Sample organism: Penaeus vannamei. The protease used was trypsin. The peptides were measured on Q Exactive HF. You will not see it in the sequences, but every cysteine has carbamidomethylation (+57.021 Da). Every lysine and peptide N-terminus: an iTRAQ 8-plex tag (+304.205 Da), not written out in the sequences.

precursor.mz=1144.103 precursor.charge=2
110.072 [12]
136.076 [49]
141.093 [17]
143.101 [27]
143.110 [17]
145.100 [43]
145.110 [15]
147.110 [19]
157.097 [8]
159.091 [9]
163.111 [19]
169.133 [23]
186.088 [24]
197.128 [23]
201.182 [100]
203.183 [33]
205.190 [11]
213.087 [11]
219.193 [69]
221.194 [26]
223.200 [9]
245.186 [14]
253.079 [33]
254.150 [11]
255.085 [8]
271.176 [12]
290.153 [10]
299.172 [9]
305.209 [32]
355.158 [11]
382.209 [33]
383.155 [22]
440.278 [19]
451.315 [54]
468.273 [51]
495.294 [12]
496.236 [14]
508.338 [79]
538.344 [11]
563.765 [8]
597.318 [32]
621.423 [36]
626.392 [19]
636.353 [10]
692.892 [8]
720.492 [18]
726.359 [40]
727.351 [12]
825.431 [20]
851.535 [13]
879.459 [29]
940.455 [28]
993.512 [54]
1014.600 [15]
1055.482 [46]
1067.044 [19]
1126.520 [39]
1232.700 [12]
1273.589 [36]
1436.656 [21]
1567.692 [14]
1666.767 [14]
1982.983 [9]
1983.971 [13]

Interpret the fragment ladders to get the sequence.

The precursor is at m/z 1144.103, its charge is 2+, and its neutral mass is 2286.191 Da.

Here is the y series, read from the C-terminus and starting from water plus a proton (19.018):
y1 451.315: +432.297 = K(+304.21)
y2 508.338: +57.023 = G
y3 621.423: +113.085 = L/I
y4 720.492: +99.069 = V
y5 851.535: +131.043 = M
y6 1014.600: +163.065 = Y
y8 1232.700: +218.100 = a gap (could be A + F, in either order)
From the end of the y ladder to the whole peptide (MH+): 1054.50 = a gap that this step does not resolve

b series read N-terminus first; origin at a proton (1.007):
b1 468.273: +467.266 = Y with the terminal +304.21
b2 597.318: +129.045 = E
b3 726.359: +129.041 = E
b4 825.431: +99.072 = V
b5 940.455: +115.024 = D
b6 1055.482: +115.027 = D
b7 1126.520: +71.038 = A
b8 1273.589: +147.069 = F
b9 1436.656: +163.067 = Y
b10 1567.692: +131.036 = M
b11 1666.767: +99.075 = V
MH+ - H2O - last b ion: 602.42 = a gap that this step does not resolve

Matched peptide: YEEVDDAFYMVIGK. Calculated mass: 2286.170 Da. Caveat: nothing in these steps tells L from I.

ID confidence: 90%
Peak annotations: {"451.315": "y1", "508.338": "y2", "621.423": "y3", "720.492": "y4", "851.535": "y5", "1014.600": "y6", "1232.700": "y8", "468.273": "b1", "597.318": "b2", "726.359": "b3", "825.431": "b4", "940.455": "b5", "1055.482": "b6", "1126.520": "b7", "1273.589": "b8", "1436.656": "b9", "1567.692": "b10", "1666.767": "b11", "440.278": "a1", "136.076": "imm(Y)"}